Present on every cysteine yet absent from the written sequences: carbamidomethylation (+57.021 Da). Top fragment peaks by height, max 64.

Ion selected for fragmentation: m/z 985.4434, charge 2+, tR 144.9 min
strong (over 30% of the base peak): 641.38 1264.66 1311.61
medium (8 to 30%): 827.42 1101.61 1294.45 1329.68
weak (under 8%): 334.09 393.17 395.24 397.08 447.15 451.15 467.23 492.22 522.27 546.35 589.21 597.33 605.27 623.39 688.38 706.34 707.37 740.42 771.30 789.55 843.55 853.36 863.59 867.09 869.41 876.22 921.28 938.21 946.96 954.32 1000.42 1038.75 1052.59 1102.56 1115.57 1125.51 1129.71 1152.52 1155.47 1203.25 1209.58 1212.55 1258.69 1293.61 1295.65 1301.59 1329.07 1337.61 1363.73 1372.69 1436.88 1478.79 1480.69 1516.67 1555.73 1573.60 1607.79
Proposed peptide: GVDGYDVYNCSVPFSYK - very strong
Modified residues: only the fixed ones | Theoretical neutral mass: 1968.8564 Da | Precursor mass error: +8.1 ppm | Neutral mass: 1968.872 Da | Residues whose order the peaks leave open: G1-Y5, N9-C10, P13-F14, S15-K17
Ions assigned: y3 +SYK at 397.08, y5 +PF at 641.38, y6 +V at 740.42, y7 +S at 827.42, y9 +NC at 1101.61, y10 +Y at 1264.66, y11 +V at 1363.73, y12 +D at 1478.79, b5 at 492.22, b7 +DV at 706.34, b8 +Y at 869.41, b12 at 1329.68, b14 +PF at 1573.60, y5-H2O at 623.39, b6-H2O at 589.21, b7-H2O at 688.38, b10-H2O at 1125.51, b11-H2O at 1212.55, b12-H2O at 1311.61, b14-H2O at 1555.73, a12 at 1301.59, y9 M+1 at 1102.56

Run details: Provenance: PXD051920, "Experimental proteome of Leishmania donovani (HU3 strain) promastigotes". Sample organism: Leishmania donovani. Conditions of this sample: strain: HU3; material: promastigote cells; time: mid-logarithmic growth phase; medium: RPMI with 10% fetal bovine serum and hemin. For digestion, trypsin was used. What were the spectra measured on? LTQ Orbitrap Velos. Fragment m/z values are accurate only to about 0.5.